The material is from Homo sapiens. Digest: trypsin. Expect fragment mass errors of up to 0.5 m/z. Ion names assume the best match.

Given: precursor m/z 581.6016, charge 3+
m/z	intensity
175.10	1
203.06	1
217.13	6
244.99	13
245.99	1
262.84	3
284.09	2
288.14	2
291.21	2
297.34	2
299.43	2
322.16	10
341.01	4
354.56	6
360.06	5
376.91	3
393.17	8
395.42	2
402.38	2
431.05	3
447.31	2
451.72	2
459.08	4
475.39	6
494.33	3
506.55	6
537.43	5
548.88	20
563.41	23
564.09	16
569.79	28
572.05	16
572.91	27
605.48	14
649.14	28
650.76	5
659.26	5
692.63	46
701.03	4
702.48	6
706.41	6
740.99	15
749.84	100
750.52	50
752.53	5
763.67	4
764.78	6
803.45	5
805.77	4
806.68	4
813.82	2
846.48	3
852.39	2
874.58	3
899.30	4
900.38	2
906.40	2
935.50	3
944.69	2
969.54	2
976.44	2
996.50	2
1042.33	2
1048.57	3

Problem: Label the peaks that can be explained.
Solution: y1 +R at 175.10, y2 +F at 322.16, y7 2+ at 475.39, y8 2+ +M[+15.9949] at 548.88, y9 2+ +L at 605.48, y10 2+ +S at 649.14, y11 2+ +S at 692.63, y12 2+ +D at 749.84, b2 +DE at 244.99, b3 +D at 360.06, y4-NH3 at 563.41, y6-H2O at 803.45, y12-H2O 2+ at 740.99

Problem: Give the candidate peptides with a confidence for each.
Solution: DEDSSLM[+15.9949]QLKEEFR [0.99]

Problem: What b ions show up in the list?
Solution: b2 and b3.

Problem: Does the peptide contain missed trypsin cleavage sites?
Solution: 1 found, after K10.